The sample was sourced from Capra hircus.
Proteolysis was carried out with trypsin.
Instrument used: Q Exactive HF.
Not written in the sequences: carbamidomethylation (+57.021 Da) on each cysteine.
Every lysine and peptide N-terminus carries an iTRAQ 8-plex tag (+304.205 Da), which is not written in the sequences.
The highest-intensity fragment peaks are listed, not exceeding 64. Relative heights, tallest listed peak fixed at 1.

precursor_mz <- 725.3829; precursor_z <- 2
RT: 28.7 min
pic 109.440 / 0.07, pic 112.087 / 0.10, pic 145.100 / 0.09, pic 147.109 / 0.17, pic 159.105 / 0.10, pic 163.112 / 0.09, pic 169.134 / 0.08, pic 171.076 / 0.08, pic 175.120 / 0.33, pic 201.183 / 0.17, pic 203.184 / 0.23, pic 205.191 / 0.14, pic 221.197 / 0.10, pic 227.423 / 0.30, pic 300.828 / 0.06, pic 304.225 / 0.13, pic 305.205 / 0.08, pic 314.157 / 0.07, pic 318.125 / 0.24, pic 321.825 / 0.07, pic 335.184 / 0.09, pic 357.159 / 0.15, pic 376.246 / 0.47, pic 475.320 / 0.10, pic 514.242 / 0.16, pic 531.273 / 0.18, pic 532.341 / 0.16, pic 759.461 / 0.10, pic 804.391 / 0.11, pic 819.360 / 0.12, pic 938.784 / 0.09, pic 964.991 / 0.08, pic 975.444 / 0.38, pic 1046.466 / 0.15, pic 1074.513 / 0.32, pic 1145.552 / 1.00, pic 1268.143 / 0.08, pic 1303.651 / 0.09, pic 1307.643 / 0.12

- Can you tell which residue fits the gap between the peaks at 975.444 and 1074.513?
  That is a gap of 99.069, so it matches valine (V) (residue mass 99.068).

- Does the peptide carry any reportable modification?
  No, nothing to report.

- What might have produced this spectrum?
  AVGVQCPVCR (almost certain)

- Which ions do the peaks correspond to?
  {"112.087": "imm(R-NH3)", "175.120": "y1", "318.125": "y2-NH3", "357.159": "internal-CPV", "376.246": "b1", "475.320": "b2", "514.242": "y4-NH3", "531.273": "y4", "532.341": "b3", "759.461": "b5", "819.360": "y6", "975.444": "y8", "1074.513": "y9"}

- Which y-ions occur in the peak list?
  y1, y4, y6, y8 and y9.

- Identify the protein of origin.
  E3 ubiquitin-protein ligase RNF25 (RNF25, A0A8C2NYU5), residues 193 to 202.

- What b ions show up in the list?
  b1, b2, b3 and b5.

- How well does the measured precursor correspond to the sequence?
  Theory gives m/z 725.3840; the error is then -1.5 ppm.